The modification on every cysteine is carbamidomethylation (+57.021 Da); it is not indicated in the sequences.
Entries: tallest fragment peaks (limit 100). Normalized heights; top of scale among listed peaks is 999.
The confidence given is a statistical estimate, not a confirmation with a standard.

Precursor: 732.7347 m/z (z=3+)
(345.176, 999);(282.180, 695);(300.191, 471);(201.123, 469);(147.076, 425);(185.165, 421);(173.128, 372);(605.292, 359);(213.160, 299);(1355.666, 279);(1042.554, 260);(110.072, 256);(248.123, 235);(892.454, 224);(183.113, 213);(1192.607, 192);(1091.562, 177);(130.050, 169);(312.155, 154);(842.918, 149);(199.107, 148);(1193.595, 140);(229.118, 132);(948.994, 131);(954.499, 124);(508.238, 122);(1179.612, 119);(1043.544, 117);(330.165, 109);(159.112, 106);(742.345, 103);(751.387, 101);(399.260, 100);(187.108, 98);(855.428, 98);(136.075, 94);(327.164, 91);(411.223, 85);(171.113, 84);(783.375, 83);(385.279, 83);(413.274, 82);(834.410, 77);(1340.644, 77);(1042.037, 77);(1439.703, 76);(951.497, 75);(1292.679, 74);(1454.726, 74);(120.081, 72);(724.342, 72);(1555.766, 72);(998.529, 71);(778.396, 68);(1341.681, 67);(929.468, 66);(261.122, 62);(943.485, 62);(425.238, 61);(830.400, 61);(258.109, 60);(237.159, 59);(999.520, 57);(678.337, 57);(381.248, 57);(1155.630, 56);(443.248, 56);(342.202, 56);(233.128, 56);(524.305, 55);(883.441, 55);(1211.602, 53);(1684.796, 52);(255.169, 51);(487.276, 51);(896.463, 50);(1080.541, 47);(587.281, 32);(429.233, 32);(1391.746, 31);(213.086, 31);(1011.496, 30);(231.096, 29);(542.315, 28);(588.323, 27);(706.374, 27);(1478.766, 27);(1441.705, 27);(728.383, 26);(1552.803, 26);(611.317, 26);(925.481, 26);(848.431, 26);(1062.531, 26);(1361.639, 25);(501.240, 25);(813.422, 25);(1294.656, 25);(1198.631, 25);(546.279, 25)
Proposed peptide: ISVIVETVYTHVLHPYPTQ (90%)
Molecular formula: C103H158N24O29; Mass error: +8.9 ppm; Explained intensity: 77%; Protein match: Dolichyl-diphosphooligosaccharide--protein glycosyltransferase subunit 1 (RPN1, P04843); Residues: 127-145; Taxon: Homo sapiens; Observed mass: 2195.182 Da; Residues whose order the peaks leave open: none
Annotated peaks:
H immonium	110.072
y1-17	130.050
Y immonium	136.075
y1	147.076
int(SV-28)	159.112
int(PT-28)	171.113
a2	173.128
b2-18	183.113
int(VI-28)	185.165
int(SV)	187.108
int(PT)	199.107
b2	201.123
int(VI)	213.160
int(VE)	229.118
y2-17	231.096
int(PY-28)	233.128
y2	248.123
int(PY)	261.122
b3-18	282.180
b3	300.191
int(VET-18)	312.155
y3-18	327.164
int(VET)	330.165
int(IVE)	342.202
y3	345.176
a4	385.279
int(SVIV)	399.260
b4	413.274
int(VETV)	429.233
int(IVET)	443.248
int(HVLH)	487.276
int(VYTH)	501.240
y4	508.238
y9(2+)	546.279
y5-18	587.281
y5	605.292
y11(2+)	678.337
y6-18	724.342
y6	742.345
y13(2+)	778.396
y14-17(2+)	834.410
y14(2+)	842.918
y7	855.428
y15-18(2+)	883.441
y15(2+)	892.454
y16(2+)	948.994
y8	954.499
y17(2+)	998.529
y18(2+)	1042.037
y9	1091.562
y10	1192.607
y11	1355.666
y12	1454.726

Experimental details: Source species: Homo sapiens. The sample: material: cultured cells; method: SILAC triplex (light, medium, heavy), Q Exactive HCD DDA; mixed cell types: embryonic stem cells, embryonic stem cell-derived MSC, bone marrow-derived MSC; extract: chromatin-bound protein fraction; fraction: 7. Fragmentation used: HCD.